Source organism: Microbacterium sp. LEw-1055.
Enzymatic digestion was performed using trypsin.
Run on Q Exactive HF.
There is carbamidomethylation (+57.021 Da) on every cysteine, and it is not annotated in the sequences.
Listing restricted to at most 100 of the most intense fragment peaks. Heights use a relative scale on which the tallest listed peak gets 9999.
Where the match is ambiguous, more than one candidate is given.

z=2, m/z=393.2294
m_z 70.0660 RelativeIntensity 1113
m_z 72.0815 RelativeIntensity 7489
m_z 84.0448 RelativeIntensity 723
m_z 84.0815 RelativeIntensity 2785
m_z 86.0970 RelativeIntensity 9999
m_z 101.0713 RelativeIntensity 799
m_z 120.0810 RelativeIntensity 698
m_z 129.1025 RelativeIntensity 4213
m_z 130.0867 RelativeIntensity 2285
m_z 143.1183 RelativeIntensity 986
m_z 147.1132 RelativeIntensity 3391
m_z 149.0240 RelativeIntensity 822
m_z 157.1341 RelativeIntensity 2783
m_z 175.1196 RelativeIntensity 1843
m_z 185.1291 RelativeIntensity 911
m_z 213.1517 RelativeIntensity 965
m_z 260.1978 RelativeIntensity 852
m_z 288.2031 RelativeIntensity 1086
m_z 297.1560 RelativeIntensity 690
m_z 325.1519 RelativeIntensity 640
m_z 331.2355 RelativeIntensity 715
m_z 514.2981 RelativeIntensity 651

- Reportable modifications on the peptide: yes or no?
  No.

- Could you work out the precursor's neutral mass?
  784.444 Da = 2 × (m/z − 1.00728).

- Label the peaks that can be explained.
  y(1) at 175.1196, y(2) at 288.2031, y(4) at 514.2981, b(2) at 185.1291, a(2) at 157.1341, imm P at 70.0660, imm E-H2O at 84.0448, imm L/I at 86.0970

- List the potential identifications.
  ALSPELR - fairly confident

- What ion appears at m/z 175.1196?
  m/z 175.1196 is identified as y(1), representing the last residue (R), charge 1+.

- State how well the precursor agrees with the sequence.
  m/z calculated: 393.2294. Resulting error: -0.1 ppm.

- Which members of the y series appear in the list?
  y1, y2 and y4.